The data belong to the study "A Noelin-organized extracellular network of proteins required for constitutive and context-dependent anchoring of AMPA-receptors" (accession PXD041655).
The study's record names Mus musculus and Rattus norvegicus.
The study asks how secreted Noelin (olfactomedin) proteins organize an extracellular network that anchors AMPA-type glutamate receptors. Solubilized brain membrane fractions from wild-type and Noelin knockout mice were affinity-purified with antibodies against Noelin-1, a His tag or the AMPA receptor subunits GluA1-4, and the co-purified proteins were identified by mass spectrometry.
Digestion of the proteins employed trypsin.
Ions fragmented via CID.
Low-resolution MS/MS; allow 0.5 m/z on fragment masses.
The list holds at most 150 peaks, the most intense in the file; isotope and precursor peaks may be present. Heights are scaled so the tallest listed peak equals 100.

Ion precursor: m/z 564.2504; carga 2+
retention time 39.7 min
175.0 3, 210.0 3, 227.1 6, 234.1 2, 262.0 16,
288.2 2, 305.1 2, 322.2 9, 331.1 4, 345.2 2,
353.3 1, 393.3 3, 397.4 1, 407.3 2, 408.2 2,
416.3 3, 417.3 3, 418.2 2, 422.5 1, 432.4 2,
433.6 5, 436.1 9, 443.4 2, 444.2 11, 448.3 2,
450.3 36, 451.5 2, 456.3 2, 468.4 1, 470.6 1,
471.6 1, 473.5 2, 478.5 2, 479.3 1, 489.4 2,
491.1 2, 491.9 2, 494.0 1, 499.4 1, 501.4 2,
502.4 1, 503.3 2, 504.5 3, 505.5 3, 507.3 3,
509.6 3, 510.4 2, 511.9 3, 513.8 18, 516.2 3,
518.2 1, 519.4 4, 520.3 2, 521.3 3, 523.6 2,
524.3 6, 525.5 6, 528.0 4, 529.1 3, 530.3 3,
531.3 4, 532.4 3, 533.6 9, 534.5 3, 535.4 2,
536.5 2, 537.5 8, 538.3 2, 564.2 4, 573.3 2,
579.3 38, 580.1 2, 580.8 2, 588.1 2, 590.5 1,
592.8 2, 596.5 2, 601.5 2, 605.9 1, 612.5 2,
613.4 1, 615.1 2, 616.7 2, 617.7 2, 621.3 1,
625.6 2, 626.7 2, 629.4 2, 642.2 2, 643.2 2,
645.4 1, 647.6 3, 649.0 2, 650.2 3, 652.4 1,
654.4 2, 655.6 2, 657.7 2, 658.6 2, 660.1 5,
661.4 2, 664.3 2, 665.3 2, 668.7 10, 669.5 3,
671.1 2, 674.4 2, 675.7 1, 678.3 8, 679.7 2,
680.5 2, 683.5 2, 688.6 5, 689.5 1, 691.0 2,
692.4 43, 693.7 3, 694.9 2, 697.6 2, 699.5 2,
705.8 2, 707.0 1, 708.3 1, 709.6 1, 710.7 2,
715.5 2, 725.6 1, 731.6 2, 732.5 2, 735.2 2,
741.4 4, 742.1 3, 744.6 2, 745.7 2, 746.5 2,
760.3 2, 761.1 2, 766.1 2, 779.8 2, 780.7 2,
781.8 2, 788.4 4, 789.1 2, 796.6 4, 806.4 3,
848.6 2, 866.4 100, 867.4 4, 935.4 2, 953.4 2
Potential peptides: {"TC[+57.0215]C[+71.0371]LEGAFR": "90%"}
Error: -3.3 ppm
Bond coverage: 8 of 8
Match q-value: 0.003
Source protein: Voltage-dependent calcium channel gamma-3 subunit (Cacng3, Q9JJV5)
Taxon: Mus musculus
Measured neutral mass: 1126.486 Da
Peak identities: y7 (866.4); y6 (692.4); y5 (579.3); y4 (450.3); y8++ (513.8); b2 (262.0); b3 (436.1); y2 (322.2); b5 (678.3); y7 13C (867.4); b7-H2O (788.4); y3 (393.3); b7 (806.4); y1 (175.0)